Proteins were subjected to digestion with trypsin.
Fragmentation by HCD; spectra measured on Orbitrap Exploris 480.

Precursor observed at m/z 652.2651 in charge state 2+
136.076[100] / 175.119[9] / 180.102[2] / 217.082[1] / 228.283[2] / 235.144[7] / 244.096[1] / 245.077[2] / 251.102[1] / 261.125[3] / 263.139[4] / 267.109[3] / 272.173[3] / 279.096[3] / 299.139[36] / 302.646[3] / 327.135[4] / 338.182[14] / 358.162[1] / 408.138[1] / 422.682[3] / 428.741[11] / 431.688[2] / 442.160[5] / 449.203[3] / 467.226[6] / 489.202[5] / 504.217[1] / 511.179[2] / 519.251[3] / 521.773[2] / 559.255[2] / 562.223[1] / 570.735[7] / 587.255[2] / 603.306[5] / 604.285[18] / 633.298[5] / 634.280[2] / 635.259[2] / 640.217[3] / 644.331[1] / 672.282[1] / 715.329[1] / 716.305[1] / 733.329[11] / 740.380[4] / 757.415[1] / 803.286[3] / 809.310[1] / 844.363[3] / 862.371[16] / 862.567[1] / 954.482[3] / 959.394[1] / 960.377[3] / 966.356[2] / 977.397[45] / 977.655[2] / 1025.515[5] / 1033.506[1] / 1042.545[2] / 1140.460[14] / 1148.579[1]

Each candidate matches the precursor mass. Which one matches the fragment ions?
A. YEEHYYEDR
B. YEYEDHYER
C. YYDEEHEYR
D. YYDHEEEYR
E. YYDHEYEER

Choose C, YYDEEHEYR.

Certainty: secure, 99%
Annotated peaks: 136.076: Imm-Y, 175.119: y1, 217.082: internal-DE-CO, 245.077: internal-DE, 251.102: internal-YD-CO, 267.109: internal-EH, 279.096: internal-YD, 299.139: a2, 302.646: y4++, 327.135: b2, 338.182: y2, 358.162: y5-H2O++, 408.138: internal-YDE, 422.682: y6-H2O++, 431.688: y6++, 442.160: b3, 467.226: y3, 489.202: y7++, 511.179: internal-DEEH, 562.223: y8-NH3++, 570.735: y8++, 587.255: y4-NH3, 604.285: y4, 716.305: y5-NH3, 733.329: y5, 844.363: y6-H2O, 862.371: y6, 959.394: y7-H2O, 960.377: y7-NH3, 966.356: b7, 977.397: y7, 1140.460: y8